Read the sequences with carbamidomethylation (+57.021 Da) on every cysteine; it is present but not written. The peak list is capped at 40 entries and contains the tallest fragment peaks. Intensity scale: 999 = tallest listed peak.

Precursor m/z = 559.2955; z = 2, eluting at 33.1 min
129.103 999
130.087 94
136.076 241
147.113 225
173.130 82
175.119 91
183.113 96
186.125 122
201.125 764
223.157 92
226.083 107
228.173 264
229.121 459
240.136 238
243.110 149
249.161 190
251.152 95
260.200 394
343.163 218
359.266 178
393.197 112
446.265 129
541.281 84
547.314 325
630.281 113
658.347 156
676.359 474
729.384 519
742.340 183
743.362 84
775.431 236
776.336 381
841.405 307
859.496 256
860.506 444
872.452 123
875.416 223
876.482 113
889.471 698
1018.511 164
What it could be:
1) VENVETGEIK | 0.99
Modified residues: none; Calculated monoisotopic mass: 1116.5663 Da; Mass error: +9.1 ppm; Share of listed intensity explained: 53%; Measured neutral mass: 1116.576 Da; Order not shown by the fragments: G7-E8
Identified fragments:
129.103	y1-H2O
130.087	y1-NH3
147.113	y1
201.125	a2
229.121	b2
260.200	y2
343.163	b3
446.265	y4
547.314	y5
658.347	y6-H2O
676.359	y6
775.431	y7
872.452	y8-NH3
889.471	y8
1018.511	y9

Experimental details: Digestion enzyme: trypsin. Mass spectrometer Orbitrap Fusion Lumos, fragmentation HCD.